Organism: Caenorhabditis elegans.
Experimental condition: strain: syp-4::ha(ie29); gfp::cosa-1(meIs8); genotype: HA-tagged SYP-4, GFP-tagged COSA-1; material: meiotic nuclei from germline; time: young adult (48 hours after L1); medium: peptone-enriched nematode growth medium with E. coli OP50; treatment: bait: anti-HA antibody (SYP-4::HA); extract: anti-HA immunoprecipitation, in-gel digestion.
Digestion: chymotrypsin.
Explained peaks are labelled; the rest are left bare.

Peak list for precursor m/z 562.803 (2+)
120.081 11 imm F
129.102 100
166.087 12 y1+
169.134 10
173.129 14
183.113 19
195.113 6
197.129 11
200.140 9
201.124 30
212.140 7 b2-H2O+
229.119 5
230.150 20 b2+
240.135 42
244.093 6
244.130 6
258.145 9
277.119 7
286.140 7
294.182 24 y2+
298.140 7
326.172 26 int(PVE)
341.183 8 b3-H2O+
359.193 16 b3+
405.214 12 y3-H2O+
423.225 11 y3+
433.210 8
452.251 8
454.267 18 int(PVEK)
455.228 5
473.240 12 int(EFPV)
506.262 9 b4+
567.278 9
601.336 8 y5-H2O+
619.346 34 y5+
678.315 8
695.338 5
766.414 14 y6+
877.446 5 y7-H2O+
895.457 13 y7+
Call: TKEFPVEKF (confident, 99%)
Elemental formula: C54H81N11O15
Matched intensity: 44%
Cleavages seen: 6 of 8
Organism: Caenorhabditis elegans
Neutral mass: 1123.591 Da
Order not fixed by the main ion series: T1-K2, P5-V6